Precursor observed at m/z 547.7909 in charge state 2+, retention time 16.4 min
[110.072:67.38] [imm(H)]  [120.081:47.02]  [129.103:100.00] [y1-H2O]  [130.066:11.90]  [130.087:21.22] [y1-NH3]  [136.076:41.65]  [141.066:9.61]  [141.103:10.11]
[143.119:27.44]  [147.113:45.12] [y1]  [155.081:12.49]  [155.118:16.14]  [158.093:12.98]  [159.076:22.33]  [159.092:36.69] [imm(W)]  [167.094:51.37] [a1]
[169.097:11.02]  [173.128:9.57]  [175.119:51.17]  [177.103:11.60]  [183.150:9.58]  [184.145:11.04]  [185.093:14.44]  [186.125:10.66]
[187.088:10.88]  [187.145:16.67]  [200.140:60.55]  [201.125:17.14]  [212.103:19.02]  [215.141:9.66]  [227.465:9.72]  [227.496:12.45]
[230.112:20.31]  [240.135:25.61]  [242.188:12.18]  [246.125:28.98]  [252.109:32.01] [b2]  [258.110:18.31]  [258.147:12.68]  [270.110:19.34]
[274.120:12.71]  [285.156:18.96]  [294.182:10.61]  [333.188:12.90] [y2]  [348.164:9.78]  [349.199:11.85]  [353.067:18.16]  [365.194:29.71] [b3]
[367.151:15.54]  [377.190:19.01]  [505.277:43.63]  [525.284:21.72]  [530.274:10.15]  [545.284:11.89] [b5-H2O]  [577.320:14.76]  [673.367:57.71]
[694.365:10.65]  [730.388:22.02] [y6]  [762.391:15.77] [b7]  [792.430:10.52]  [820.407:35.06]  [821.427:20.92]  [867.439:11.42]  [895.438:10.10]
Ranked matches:
- H(cam)GIPTAQWK (0.20)
- (cam)-HGIPTAQWK (0.10)
Neutral mass: 1093.567 Da

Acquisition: The material is from Homo sapiens. Proteins were subjected to digestion with trypsin. Measured on Q Exactive HF (HCD).